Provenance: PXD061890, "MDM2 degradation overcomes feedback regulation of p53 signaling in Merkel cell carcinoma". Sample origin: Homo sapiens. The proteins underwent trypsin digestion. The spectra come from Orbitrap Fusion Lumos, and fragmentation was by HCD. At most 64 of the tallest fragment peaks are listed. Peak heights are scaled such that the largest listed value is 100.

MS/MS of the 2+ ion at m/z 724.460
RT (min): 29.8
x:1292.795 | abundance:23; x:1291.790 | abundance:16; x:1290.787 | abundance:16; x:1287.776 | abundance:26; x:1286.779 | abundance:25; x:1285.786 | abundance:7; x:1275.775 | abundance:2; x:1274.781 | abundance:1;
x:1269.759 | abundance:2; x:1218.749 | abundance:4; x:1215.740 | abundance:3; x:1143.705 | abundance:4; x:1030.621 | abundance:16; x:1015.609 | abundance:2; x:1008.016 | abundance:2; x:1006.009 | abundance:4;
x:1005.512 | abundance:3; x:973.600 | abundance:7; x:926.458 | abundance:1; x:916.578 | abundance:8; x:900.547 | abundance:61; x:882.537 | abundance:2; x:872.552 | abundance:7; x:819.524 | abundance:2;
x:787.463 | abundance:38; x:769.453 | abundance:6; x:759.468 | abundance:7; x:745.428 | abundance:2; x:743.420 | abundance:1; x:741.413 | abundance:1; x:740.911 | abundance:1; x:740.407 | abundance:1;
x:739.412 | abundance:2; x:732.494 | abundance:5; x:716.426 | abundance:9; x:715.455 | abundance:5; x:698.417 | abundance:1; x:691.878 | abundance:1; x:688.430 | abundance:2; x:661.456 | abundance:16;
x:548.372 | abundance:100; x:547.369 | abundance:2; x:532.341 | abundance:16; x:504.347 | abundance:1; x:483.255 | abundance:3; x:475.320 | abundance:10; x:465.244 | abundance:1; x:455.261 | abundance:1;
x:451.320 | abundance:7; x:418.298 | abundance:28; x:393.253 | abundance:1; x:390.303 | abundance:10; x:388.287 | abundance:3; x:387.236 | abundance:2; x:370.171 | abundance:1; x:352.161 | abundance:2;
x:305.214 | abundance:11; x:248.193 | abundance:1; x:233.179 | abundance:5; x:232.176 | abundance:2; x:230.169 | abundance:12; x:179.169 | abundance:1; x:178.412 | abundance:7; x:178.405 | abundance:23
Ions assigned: 305.214 cleaved tag, 390.303 a1, 418.298 b1, 451.320 y1, 475.320 b2, 504.347 a3, 532.341 b3, 548.372 y2, 661.456 y3, 688.430 a5, 698.417 b5-H2O, 715.455 prec-H2O++, 716.426 b5, 732.494 y4, 759.468 a6, 769.453 b6-H2O, 787.463 b6, 819.524 y5, 872.552 a7, 882.537 b7-H2O, 900.547 b7, 916.578 y6, 973.600 y7, 1030.621 y8
Leading candidate: [+304.2071]-LGGPSALPK[+304.2071] (near certain, 99%)
Modifications: a TMTpro tag on the N-terminus and a TMTpro tag on K9
Source protein: Leucine-rich repeat-containing protein 58 (LRRC58, Q96CX6)
Observed mass: 1446.905 Da
Residues the ladder does not order: none